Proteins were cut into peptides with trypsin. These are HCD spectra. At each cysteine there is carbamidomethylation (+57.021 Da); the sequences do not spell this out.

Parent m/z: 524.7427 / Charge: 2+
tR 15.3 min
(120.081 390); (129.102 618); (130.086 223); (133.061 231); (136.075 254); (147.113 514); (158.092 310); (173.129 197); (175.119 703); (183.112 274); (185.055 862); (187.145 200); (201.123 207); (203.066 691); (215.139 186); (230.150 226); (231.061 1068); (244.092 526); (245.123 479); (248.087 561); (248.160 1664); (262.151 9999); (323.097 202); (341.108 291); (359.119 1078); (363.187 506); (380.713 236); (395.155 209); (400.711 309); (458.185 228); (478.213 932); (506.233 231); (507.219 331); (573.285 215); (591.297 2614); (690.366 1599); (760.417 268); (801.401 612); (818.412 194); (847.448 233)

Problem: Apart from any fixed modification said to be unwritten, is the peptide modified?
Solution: No, none.

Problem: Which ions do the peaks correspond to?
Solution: y(1) at 147.113; y(2) at 248.160; y(3) at 363.187; y(4) at 478.213; y(5) at 591.297; y(6) at 690.366; b(2) at 231.061; b(3) at 359.119; b(4) at 458.185; y(1)-H2O at 129.102; y(1)-NH3 at 130.086; y(2)-H2O at 230.150; y(5)-H2O at 573.285; y(7)-NH3 at 801.401; y(7)-H2O++ at 400.711; b(3)-H2O at 341.108; a(2) at 203.066; internal DQ at 244.092

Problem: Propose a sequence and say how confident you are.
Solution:
#1 DDQVLDDTK: 0.99

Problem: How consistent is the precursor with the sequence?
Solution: The mass error is -1.1 ppm, as the calculated m/z is 524.7433.